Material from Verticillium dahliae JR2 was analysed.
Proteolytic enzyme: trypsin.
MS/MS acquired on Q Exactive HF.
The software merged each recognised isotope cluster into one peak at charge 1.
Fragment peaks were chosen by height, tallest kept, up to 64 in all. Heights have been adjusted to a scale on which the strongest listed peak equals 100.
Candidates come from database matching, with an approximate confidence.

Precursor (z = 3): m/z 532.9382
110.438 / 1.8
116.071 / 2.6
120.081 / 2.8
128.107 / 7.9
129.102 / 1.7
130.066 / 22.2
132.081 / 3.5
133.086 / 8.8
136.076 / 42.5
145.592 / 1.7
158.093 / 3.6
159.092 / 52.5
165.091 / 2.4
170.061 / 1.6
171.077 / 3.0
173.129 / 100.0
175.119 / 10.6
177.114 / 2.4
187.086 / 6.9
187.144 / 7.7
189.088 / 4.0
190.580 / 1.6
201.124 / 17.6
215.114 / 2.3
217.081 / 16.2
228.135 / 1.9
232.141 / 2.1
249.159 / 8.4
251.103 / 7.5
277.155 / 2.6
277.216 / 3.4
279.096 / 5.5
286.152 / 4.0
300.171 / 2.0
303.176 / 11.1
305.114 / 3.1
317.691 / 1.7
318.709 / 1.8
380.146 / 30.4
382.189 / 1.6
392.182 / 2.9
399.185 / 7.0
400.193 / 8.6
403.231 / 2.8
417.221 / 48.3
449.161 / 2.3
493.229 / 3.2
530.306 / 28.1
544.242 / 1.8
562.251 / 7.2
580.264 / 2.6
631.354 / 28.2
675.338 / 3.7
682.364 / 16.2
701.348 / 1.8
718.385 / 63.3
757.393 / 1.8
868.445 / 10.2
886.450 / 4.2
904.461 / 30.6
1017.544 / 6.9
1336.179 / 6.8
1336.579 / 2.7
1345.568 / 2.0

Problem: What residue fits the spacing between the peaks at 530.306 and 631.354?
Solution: The gap comes to 101.048. The residue that fits is threonine (T), residue mass 101.048.

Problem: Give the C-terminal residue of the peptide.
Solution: Arginine, symbol R.

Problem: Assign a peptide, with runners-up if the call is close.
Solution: SITDYLWSTLNAGR, 0.99

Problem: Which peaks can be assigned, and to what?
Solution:
136.076	Y immonium
158.093	y1-NH3
159.092	W immonium
171.077	int ST-H2O
173.129	a2
175.119	y1
189.088	int ST
201.124	b2
215.114	y2-NH3
217.081	int TD
228.135	int LN
232.141	y2
249.159	int YL-CO
251.103	int DY-CO
277.155	int YL
279.096	int DY
286.152	y3-NH3
300.171	int LW
303.176	y3
380.146	int TDY
392.182	int DYL
399.185	b4-H2O
400.193	y4-NH3
417.221	y4
493.229	int ITDY
530.306	y5
562.251	b5-H2O
580.264	b5
631.354	y6
675.338	b6-H2O
701.348	y7-NH3
718.385	y7
886.450	y8-H2O
904.461	y8
1017.544	y9

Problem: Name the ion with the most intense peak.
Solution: The peak at m/z 173.129 is the ion a2, which here means the first 2 residues (SI), charge 1+, minus CO.